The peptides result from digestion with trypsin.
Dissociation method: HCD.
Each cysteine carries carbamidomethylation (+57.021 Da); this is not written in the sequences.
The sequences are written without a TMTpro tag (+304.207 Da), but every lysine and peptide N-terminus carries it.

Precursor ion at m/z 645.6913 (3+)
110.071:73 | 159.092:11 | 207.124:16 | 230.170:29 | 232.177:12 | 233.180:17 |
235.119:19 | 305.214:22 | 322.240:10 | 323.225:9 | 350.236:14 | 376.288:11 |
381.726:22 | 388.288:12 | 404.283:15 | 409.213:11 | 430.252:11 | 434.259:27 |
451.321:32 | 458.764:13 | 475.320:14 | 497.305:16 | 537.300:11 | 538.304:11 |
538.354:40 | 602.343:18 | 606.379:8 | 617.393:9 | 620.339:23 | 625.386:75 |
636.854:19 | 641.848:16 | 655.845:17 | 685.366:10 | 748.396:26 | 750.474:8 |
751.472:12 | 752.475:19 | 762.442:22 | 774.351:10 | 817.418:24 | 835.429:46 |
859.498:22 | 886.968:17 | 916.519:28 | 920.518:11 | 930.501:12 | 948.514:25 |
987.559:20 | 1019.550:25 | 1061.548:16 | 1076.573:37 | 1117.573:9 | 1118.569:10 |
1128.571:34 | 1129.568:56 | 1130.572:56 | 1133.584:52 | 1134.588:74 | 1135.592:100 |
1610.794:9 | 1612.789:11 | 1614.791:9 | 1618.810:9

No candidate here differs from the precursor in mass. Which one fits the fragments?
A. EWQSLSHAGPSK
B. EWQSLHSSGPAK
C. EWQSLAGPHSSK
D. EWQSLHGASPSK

Answer: C, EWQSLAGPHSSK. b and y ions that find a matching peak: 8 for A, 7 for B, 18 for C and 8 for D.

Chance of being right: 99%
Peak annotations: y3 625.386; imm. H 110.071; b4 835.429; y2 538.354; b7 1076.573; y1 451.321; y6 916.519; b1 434.259; b3 748.396; b6 1019.550; b5 948.514; b4-H2O 817.418; b2 620.339; y4 762.442; y4++ 381.726; y5 859.498; tag ion 305.214; y7 987.559; int PH 235.119; b9++ 655.845; int PH-CO 207.124; y6++ 458.764; b5-H2O 930.501; a5 920.518; y5++ 430.252; imm. W 159.092